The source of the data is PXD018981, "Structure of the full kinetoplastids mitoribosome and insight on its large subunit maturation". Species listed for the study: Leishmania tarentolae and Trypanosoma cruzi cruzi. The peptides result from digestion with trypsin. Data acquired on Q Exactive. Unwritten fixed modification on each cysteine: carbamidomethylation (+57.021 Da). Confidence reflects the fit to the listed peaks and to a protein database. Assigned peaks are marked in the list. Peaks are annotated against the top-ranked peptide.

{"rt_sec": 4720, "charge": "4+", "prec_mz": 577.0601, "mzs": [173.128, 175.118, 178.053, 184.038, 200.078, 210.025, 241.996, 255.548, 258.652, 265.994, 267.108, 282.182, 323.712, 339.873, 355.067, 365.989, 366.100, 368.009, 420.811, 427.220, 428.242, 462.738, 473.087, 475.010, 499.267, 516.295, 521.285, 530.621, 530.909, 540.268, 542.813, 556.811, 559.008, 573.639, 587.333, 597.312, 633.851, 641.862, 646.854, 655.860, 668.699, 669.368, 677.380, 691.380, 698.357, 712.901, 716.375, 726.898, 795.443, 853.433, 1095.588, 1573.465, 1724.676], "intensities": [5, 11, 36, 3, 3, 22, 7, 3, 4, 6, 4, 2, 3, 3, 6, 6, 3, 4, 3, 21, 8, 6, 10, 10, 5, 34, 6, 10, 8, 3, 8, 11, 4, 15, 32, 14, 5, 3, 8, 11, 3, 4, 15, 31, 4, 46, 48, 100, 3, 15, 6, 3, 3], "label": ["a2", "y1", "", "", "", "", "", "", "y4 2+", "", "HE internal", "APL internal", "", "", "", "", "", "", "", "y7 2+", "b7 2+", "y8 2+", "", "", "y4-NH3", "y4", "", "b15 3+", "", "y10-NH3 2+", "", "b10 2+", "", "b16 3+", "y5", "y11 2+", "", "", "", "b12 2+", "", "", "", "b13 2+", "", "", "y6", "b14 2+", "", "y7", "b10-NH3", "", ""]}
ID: SLRLNRDGTVPTAAHEAPLMR
Assignment confidence: 99%
Other contenders: nothing close
Monoisotopic mass: 2304.2121 Da
Observed mass: 2304.211 Da
Stretches of unproven order: S1-D7, G8-V10, P11-T12, P18-M20